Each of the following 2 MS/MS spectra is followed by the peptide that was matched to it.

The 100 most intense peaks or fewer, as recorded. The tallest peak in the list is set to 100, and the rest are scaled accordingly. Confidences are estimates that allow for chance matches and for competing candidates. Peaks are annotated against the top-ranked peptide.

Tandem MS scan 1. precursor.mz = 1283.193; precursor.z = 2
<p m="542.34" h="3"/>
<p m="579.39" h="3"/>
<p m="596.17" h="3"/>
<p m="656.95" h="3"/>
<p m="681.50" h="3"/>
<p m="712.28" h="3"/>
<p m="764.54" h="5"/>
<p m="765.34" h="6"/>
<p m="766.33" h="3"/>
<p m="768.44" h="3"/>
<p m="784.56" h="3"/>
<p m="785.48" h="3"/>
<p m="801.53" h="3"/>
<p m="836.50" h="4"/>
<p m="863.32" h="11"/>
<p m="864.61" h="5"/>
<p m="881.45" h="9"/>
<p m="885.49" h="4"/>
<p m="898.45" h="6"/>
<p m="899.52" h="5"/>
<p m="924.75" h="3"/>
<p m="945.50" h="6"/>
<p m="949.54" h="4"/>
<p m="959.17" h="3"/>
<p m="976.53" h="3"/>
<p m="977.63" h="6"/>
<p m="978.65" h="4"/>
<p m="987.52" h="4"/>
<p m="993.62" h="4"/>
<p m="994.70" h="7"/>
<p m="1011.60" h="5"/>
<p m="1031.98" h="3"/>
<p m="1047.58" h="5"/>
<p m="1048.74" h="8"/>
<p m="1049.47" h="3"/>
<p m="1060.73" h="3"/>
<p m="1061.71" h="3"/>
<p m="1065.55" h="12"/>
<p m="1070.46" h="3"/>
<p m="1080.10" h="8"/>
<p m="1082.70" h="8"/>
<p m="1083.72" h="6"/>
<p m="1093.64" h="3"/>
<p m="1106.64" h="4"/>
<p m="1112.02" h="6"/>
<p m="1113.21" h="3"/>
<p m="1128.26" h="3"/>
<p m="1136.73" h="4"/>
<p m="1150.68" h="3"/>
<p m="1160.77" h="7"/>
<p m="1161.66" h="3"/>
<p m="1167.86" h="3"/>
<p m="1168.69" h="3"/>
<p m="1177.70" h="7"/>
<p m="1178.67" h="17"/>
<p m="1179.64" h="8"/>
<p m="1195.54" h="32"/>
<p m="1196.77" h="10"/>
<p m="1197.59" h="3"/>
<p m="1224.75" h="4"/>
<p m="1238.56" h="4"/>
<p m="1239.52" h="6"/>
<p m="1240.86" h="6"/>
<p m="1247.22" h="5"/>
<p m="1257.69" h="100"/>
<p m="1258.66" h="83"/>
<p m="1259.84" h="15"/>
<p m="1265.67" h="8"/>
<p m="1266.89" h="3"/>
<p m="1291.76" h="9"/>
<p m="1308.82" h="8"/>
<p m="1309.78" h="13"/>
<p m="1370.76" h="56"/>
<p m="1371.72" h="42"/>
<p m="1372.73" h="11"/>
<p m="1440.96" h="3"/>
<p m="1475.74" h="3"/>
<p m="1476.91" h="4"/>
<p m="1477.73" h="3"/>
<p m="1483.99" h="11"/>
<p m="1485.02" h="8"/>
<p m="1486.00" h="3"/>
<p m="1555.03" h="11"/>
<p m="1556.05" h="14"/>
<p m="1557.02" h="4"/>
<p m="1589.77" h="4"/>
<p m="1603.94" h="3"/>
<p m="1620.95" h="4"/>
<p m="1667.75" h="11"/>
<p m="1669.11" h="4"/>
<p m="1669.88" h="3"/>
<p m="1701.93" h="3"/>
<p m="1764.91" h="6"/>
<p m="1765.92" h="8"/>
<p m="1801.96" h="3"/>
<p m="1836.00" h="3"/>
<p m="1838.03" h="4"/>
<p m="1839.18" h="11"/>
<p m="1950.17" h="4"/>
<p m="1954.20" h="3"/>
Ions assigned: b6 at 542.34 | b7-17 at 596.17 | b9-17 at 768.44 | y7-17 at 784.56 | b9 at 785.48 | y7 at 801.53 | b10-17 at 881.45 | b10 at 898.45 | y9 at 945.50 | b11-18 at 993.62 | b11 at 1011.60 | b12-17 at 1065.55 | b12 at 1082.70 | b12+i at 1083.72 | y11 at 1160.77 | y11+i at 1161.66 | b13-18 at 1177.70 | b13-17 at 1178.67 | b13-17+i at 1179.64 | b13 at 1195.54 | y12 at 1257.69 | y12+i at 1258.66 | b14-17 at 1291.76 | b14 at 1308.82 | y13 at 1370.76 | y13+i at 1371.72 | y14 at 1483.99 | y14+i at 1485.02 | y15 at 1555.03 | b17-17 at 1603.94 | b17 at 1620.95 | y16 at 1667.75 | b19 at 1764.91 | b19+i at 1765.92 | b20 at 1836.00 | y18 at 1838.03
Possible sequences:
1. AGGNQNADGILAIIPTNGSAEEVIIK (90%)

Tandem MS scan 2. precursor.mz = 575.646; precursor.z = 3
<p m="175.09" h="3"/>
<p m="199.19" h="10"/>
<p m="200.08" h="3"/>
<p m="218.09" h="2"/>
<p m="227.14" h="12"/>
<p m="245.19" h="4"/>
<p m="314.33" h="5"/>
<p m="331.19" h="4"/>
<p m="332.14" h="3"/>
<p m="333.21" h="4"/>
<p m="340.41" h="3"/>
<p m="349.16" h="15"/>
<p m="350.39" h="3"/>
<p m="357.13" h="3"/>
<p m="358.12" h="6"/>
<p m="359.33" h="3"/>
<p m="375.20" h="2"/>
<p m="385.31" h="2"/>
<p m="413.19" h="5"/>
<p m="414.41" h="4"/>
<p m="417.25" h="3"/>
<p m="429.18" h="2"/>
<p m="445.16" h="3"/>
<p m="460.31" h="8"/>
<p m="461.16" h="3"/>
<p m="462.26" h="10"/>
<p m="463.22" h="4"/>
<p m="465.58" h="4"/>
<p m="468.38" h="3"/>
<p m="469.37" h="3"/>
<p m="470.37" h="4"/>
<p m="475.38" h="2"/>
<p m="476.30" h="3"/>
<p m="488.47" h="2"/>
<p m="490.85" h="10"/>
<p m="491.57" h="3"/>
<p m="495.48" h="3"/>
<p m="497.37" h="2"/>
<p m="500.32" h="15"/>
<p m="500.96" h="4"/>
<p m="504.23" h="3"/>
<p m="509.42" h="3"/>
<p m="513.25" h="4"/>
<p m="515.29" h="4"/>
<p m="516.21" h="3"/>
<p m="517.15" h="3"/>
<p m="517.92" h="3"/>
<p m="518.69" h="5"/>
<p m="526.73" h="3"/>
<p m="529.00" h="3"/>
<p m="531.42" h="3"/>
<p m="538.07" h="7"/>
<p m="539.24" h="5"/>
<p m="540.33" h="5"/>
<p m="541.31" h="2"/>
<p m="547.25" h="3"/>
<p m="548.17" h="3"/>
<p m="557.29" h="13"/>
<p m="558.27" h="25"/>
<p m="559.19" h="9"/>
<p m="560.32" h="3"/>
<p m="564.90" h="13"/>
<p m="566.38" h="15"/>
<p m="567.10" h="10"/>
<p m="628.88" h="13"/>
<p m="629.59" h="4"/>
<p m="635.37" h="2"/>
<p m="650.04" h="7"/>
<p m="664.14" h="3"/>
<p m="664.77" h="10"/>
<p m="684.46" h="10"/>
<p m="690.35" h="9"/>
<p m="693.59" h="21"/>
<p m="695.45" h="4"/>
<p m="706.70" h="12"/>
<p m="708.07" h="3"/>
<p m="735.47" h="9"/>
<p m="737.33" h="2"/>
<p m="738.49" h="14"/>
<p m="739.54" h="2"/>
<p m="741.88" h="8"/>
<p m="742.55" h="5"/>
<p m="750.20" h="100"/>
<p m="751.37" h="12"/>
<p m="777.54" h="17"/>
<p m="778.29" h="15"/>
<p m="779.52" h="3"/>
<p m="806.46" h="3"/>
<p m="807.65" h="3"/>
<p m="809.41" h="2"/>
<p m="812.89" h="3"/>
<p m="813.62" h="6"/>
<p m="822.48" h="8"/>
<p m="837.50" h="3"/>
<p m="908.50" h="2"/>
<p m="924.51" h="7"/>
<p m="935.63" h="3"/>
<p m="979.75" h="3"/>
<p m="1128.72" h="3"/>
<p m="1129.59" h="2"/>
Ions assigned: y1 at 175.09 | a2 at 199.19 | b2 at 227.14 | y3 at 333.21 | b3 at 340.41 | y4 at 462.26 | y4+i at 463.22 | b4 at 469.37 | y13^3 at 500.32 | y5-18 at 557.29 | y5-17 at 558.27 | y5-17+i at 559.19 | y10^2 at 564.90 | b10-18^2 at 567.10 | y11^2 at 628.88 | y12-18^2 at 684.46 | y6 at 690.35 | y12^2 at 693.59 | y13^2 at 750.20
Possible sequences:
1. LIIEKPFGHDLESAR (99%)

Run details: Sample from Myxococcus xanthus DK 1622. Recorded for this sample: strain: DK1622; material: colony cells from interaction zone; medium: CTT agar (1.5%); pairing: wild type with wild type (non-boundary); genotype: wild type. The protease here was trypsin. For these measurements the instrument was LTQ Orbitrap Velos and fragmentation was done by CID. Low-resolution MS/MS; allow 0.5 m/z on fragment masses.